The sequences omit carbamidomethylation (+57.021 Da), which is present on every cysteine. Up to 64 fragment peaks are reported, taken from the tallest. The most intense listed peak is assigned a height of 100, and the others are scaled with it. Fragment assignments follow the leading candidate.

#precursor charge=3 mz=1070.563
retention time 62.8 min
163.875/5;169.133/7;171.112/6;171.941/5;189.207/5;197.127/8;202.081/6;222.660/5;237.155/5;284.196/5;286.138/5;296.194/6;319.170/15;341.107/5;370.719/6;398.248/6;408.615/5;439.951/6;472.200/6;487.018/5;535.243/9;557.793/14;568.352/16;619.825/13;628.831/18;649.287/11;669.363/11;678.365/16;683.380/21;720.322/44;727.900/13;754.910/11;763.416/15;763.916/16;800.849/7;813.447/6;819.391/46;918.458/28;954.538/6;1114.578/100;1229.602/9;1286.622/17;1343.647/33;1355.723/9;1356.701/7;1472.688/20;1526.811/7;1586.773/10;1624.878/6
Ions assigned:
| m/z | ion |
|---|---|
| 319.170 | y3 +GSR |
| 535.243 | y5 +SE |
| 649.287 | y6 +N |
| 720.322 | y7 +A |
| 819.391 | y8 +V |
| 918.458 | y9 +V |
| 1114.578 | y11 +PV |
| 557.793 | y11²⁺ |
| 1229.602 | y12 +D |
| 1286.622 | y13 +G |
| 1343.647 | y14 +G |
| 1472.688 | y15 +E |
| 398.248 | b4 |
| 568.352 | b6 +GI |
| 683.380 | b7 +D |
| 954.538 | b10 +LGT |
| 628.831 | b13²⁺ +TNS |
| 1355.723 | b14 +V |
| 678.365 | b14²⁺ |
| 727.900 | b15²⁺ +V |
| 763.416 | b16²⁺ +A |
| 1624.878 | b17 +V |
| 619.825 | b13-H2O²⁺ |
| 669.363 | b14-H2O²⁺ |
| 754.910 | b16-NH3²⁺ |
| 169.133 | internal PV-CO |
| 171.112 | internal AV |
| 197.127 | internal PV |
| 202.081 | internal NS |
| 284.196 | internal AVL |
| 286.138 | internal GID |
| 296.194 | internal PVV |
| 763.916 | b16²⁺+i |
Proposed peptide: ARAVGIDLGTTNSVVAVLEGGDPVVVANSEGSR 0.99
Formula: C135H229N41O49
Bonds covered: 20 of 32
Species: Mycolicibacterium smegmatis
Neutral mass: 3208.667 Da

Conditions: The sample is from Mycolicibacterium smegmatis. Anti-FLAG M2 resin immunoprecipitation from lysates, elution with 3x FLAG peptide, tryptic digestion; nanoLC on Acclaim PepMap100 50 cm column coupled to Orbitrap Fusion Lumos, label-free. The enzyme used for digestion was trypsin. Acquisition details: instrument Orbitrap Fusion Lumos, fragmentation HCD.